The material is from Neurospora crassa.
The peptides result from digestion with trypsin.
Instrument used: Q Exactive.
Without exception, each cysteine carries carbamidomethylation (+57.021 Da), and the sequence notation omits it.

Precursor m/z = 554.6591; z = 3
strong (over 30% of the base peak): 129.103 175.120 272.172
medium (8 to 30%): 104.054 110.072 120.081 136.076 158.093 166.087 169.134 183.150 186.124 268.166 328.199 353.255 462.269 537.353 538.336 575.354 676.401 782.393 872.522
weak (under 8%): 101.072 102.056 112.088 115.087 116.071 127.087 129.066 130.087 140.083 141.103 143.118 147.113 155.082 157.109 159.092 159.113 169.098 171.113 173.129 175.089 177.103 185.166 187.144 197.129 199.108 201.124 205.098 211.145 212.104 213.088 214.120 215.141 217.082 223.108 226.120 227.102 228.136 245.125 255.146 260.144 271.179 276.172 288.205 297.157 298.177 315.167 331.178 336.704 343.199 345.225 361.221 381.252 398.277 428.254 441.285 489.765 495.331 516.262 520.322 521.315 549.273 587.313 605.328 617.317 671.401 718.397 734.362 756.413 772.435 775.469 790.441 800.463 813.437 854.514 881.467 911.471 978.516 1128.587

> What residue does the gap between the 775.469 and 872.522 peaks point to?
Gap: 97.053 | Match: proline (P) | Residue mass: 97.053

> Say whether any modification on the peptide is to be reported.
No modifications to list.

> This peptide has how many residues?
Its length is 15 residues.

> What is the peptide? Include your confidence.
{"GKESFKIPVTITVSR": "confident, 99%"}

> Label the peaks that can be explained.
imm. E at 102.056, imm. R-17 at 112.088, imm. F at 120.081, y1-18 at 157.109, y1-17 at 158.093, b2-17 at 169.098, y1 at 175.120, b2 at 186.124, y2-17 at 245.125, b3-18 at 297.157, internal PVT at 298.177, b3 at 315.167, y3 at 361.221, y8-17^2 at 428.254, y4 at 462.269, b5 at 549.273, y5 at 575.354, y6 at 676.401, b7-18 at 772.435, y7 at 775.469, b7 at 790.441, y8-18 at 854.514, y8 at 872.522

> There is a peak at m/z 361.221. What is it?
m/z 361.221 is assigned as y3, that is, the last 3 residues (VSR), charge 1+.

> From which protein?
Large ribosomal subunit protein uL15m (mrpl10, Q7SB98), residues 167 to 181.